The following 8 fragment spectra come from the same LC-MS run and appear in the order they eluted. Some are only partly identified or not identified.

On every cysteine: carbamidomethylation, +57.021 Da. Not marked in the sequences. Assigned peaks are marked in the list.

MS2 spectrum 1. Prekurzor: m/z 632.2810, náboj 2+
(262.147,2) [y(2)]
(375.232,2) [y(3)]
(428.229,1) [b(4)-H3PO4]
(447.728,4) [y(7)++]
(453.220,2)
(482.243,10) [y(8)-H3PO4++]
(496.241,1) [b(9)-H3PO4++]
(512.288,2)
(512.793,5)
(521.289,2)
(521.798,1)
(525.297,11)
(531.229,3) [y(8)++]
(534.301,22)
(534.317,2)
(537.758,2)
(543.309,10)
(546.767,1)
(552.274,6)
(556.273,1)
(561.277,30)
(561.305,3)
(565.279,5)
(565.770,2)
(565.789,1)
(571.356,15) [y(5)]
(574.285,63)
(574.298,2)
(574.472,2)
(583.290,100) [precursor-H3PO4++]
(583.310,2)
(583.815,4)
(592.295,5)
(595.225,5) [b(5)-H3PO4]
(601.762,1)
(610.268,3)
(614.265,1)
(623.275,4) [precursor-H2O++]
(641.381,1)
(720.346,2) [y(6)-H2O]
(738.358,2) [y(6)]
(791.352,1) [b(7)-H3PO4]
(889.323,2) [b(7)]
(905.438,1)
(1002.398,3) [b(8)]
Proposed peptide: TTS(+79.97)RS(+79.97)PVLSR, probable
Molecular formula: C45H84N16O22P2; Mass error: +4.2 ppm; Matched intensity: 45%; Cleavages seen: 6 of 9; Precursor neutral mass: 1262.547 Da

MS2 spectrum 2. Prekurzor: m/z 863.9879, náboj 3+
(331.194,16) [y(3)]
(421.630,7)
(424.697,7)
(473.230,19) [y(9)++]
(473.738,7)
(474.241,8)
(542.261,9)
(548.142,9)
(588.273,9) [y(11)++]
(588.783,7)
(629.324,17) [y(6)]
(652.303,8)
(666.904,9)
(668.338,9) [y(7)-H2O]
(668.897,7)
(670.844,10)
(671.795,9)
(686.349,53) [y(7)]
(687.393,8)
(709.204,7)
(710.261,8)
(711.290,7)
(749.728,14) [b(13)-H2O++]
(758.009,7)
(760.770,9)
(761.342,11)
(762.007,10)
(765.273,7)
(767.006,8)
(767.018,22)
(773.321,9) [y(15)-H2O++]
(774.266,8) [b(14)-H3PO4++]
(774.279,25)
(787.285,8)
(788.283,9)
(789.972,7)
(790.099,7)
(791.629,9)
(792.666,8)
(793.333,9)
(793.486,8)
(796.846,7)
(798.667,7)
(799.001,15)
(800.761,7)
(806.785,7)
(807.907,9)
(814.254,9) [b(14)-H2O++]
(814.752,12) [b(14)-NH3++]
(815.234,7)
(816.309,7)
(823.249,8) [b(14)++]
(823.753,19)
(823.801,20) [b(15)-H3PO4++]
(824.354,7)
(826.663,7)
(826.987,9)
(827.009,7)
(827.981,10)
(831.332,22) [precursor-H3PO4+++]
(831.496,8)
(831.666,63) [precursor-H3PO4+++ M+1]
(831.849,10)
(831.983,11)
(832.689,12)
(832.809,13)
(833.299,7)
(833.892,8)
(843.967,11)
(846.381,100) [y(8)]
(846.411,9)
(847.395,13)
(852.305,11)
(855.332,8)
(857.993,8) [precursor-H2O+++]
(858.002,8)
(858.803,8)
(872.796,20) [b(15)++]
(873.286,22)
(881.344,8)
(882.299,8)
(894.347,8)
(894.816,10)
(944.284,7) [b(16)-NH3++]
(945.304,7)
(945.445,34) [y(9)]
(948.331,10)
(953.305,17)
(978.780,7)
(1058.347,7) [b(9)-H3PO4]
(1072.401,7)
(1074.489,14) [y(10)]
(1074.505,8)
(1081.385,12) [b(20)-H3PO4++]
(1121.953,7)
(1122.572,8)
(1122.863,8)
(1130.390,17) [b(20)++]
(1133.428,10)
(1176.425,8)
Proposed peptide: HT(+79.97)PNTS(+79.97)DNEGSDTEVCGPNSPSK, unlikely; HT(+79.97)PNTSDNEGS(+79.97)DTEVCGPNSPSK, unlikely; HTPNTS(+79.97)DNEGS(+79.97)DTEVCGPNSPSK, unlikely; HTPNT(+79.97)S(+79.97)DNEGSDTEVCGPNSPSK, unlikely
These differ only in where the modification sits.
Precursor neutral mass: 2588.942 Da

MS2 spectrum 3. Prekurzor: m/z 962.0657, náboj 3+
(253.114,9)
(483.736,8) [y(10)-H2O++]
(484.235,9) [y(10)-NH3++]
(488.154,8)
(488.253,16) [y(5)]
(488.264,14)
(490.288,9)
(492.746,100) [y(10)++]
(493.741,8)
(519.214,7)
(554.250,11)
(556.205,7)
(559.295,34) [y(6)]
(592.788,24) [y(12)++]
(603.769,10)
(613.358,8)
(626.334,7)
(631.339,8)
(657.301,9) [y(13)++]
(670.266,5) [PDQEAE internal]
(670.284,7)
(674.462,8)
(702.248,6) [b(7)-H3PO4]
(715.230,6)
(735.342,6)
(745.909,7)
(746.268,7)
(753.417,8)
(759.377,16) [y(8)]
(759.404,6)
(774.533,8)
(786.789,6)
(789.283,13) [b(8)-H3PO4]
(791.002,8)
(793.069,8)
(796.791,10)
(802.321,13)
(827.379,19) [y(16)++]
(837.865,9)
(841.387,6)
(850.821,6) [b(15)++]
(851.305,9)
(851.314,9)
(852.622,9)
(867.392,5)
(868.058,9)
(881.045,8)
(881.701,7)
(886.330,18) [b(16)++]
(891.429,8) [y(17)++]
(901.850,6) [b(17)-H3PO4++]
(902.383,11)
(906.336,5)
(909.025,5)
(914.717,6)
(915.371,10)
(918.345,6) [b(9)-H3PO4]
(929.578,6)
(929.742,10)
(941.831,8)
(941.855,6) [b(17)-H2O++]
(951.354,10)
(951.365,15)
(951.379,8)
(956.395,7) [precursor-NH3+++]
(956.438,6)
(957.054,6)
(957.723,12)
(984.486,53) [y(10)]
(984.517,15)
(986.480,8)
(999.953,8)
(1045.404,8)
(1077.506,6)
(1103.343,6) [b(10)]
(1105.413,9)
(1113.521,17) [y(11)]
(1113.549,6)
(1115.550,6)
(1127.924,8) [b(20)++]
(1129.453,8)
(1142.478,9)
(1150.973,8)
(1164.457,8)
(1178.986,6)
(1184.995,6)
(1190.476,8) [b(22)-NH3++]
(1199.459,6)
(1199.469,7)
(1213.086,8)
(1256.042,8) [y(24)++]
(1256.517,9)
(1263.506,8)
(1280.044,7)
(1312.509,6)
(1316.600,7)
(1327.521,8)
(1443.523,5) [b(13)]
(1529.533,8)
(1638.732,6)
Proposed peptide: (+42.01)-TTES(+79.97)GSDSESKPDQEAEPQEAAGAQGR, unlikely; (+42.01)-TTESGS(+79.97)DSESKPDQEAEPQEAAGAQGR, unlikely; (+42.01)-T(+79.97)TESGSDSESKPDQEAEPQEAAGAQGR, unlikely; (+42.01)-TTESGSDS(+79.97)ESKPDQEAEPQEAAGAQGR, unlikely
These differ only in where the modification sits.
Precursor neutral mass: 2883.175 Da

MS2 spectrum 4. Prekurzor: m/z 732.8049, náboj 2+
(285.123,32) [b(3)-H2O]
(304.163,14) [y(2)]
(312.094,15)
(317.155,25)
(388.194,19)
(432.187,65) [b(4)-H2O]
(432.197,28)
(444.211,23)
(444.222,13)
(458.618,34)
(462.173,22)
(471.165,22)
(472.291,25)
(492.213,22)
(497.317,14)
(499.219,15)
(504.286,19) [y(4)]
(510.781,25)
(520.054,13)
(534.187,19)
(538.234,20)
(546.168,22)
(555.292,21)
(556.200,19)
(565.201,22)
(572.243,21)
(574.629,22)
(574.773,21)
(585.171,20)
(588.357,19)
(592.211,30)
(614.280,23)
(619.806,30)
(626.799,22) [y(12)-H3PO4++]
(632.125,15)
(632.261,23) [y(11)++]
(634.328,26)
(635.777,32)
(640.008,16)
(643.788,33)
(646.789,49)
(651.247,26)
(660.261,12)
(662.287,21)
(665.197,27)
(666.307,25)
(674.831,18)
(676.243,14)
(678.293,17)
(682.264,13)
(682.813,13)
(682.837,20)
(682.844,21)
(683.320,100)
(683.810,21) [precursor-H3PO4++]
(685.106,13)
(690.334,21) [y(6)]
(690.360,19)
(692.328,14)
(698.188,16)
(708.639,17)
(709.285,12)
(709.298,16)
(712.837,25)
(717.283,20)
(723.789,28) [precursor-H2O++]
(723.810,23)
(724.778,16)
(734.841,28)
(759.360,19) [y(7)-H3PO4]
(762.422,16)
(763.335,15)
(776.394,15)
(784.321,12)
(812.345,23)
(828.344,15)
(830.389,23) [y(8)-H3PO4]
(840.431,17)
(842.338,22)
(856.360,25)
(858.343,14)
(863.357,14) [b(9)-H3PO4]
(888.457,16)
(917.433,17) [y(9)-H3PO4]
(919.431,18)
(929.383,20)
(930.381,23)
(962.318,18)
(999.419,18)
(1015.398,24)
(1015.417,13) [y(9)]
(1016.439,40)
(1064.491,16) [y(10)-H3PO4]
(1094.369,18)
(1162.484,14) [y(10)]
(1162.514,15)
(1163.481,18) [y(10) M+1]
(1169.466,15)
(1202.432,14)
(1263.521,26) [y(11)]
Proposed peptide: NSTFSAS(+79.97)GETVER, probable; NSTFS(+79.97)ASGETVER, unlikely
These differ only in where the modification sits.
Molecular formula: C56H90N17O27P; Mass error: +1.6 ppm; Matched intensity: 19%; Cleavages seen: 6 of 12; Precursor neutral mass: 1463.595 Da

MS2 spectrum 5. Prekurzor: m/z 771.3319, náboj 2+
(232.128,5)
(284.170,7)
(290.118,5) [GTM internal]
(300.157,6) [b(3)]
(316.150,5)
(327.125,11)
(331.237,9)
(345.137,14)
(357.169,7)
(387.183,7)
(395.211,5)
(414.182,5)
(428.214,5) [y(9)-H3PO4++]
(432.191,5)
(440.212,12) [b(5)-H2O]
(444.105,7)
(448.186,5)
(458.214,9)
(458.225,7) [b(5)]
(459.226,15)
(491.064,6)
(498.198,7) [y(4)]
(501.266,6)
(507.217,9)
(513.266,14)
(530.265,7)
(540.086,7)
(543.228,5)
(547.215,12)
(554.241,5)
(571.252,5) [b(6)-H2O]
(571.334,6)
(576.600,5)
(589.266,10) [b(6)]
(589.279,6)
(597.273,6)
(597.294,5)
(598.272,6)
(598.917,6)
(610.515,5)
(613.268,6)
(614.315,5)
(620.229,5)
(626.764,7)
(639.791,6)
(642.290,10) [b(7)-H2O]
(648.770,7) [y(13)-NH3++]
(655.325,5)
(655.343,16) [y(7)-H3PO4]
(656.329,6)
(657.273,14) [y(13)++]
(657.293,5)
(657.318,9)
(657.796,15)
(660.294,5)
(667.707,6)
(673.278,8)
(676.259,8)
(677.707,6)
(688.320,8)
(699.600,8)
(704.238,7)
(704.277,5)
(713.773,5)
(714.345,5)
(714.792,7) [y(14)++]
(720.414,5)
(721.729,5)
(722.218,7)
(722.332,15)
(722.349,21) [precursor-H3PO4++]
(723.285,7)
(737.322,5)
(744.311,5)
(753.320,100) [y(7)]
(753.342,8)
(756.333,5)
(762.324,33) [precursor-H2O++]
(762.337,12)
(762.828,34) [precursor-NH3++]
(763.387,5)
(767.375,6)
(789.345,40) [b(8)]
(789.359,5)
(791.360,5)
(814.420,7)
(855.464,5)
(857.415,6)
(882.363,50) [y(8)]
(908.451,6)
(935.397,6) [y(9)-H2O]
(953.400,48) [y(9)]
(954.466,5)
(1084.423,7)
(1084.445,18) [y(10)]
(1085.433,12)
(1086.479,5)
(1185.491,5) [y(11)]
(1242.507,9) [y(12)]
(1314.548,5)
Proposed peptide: IDAGTMAEPSAS(+79.97)PSK, possible; IDAGTMAEPSASPS(+79.97)K, unlikely
These differ only in where the modification sits.
Precursor neutral mass: 1540.649 Da

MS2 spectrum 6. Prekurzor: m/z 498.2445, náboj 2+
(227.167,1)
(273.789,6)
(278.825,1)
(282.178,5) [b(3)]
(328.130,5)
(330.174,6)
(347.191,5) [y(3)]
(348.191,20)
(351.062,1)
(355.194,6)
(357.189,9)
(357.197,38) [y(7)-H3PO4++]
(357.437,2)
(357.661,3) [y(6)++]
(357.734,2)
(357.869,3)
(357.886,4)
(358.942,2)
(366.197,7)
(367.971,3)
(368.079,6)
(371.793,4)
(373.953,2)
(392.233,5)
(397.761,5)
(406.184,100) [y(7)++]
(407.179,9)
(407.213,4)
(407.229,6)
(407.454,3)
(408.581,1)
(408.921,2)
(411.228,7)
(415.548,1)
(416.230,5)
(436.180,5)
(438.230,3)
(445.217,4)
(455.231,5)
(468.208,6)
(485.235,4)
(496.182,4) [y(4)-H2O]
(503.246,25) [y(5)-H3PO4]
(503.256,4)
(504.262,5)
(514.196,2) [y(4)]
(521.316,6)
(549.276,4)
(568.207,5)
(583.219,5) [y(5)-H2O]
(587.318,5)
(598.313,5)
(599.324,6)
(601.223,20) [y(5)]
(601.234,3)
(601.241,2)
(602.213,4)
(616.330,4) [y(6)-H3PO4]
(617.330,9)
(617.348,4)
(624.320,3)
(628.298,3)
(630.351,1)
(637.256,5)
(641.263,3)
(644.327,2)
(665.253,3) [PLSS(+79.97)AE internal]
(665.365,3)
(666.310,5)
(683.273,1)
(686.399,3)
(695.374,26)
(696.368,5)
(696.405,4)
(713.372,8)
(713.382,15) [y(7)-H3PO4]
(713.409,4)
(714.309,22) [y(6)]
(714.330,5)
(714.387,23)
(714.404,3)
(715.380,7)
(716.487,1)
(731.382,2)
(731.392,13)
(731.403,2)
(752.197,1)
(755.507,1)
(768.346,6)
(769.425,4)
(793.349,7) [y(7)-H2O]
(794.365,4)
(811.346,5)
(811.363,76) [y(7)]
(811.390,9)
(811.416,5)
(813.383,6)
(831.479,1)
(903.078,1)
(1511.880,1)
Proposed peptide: ALPLSS(+79.97)AEK, probable; ALPLS(+79.97)SAEK, unlikely
These differ only in where the modification sits.
Molecular formula: C40H71N10O17P; Mass error: +0.8 ppm; Matched intensity: 45%; Cleavages seen: 5 of 8; Precursor neutral mass: 994.474 Da

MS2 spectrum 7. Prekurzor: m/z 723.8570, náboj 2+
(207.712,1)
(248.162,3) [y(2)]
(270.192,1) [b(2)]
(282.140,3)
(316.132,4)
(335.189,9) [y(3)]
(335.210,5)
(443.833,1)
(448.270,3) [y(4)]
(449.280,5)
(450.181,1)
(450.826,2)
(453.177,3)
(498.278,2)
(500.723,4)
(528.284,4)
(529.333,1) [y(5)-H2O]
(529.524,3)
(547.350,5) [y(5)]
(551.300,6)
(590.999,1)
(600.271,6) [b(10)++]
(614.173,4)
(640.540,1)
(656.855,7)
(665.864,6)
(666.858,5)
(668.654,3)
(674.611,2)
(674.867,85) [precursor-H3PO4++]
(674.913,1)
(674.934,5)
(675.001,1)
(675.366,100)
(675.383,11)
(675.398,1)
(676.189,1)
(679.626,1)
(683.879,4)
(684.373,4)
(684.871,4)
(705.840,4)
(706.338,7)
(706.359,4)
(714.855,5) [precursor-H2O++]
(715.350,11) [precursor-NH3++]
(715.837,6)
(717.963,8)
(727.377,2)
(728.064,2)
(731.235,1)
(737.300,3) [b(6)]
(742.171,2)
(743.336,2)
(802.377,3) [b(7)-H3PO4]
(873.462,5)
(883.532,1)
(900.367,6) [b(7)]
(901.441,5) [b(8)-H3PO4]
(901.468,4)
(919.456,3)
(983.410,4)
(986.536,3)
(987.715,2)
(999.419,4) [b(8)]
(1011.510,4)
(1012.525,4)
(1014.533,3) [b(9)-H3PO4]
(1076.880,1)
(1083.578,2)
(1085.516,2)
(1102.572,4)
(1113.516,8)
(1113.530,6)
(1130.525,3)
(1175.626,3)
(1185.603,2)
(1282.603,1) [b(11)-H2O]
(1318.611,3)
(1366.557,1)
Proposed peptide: RLS(+79.97)GNEYVLSTK, confident
Molecular formula: C59H100N17O23P; Mass error: +5.4 ppm; Matched intensity: 33%; Cleavages seen: 6 of 11; Precursor neutral mass: 1445.699 Da

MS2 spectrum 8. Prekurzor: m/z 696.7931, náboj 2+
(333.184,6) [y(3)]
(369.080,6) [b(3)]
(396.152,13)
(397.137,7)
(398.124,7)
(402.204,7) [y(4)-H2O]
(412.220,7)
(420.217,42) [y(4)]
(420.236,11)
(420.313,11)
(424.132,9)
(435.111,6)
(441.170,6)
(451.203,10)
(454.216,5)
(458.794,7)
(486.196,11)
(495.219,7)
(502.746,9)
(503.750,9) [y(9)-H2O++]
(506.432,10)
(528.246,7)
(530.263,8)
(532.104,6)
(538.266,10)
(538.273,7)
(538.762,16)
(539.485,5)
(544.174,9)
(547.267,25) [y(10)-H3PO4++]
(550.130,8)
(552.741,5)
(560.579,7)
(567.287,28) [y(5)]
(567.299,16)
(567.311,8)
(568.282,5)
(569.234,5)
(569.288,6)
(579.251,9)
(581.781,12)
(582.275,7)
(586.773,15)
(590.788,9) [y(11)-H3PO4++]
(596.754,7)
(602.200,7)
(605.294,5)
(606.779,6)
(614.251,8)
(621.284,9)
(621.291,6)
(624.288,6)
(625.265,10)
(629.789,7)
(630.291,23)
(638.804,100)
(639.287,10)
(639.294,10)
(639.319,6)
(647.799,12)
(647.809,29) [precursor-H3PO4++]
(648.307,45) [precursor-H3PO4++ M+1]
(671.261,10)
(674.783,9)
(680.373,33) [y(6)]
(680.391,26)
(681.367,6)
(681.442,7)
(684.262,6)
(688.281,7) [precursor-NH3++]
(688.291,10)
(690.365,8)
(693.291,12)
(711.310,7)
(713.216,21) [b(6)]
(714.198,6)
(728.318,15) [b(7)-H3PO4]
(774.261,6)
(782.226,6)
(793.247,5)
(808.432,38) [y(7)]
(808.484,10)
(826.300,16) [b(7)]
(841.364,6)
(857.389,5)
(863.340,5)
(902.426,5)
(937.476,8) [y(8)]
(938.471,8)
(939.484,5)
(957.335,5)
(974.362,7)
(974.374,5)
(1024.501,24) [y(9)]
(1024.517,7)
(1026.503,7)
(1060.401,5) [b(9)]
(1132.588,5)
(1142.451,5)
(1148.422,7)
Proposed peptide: NSS(+79.97)SEQLFSSAR, likely; NS(+79.97)SSEQLFSSAR, unlikely; NSSS(+79.97)EQLFSSAR, unlikely
These differ only in where the modification sits.
Precursor neutral mass: 1391.572 Da

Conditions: Organism of origin: Homo sapiens. Experimental condition: strain: HEK293T; material: cell lysate; extract: TiO2 phosphopeptide enrichment; genotype: GFP only (control). The protease here was trypsin.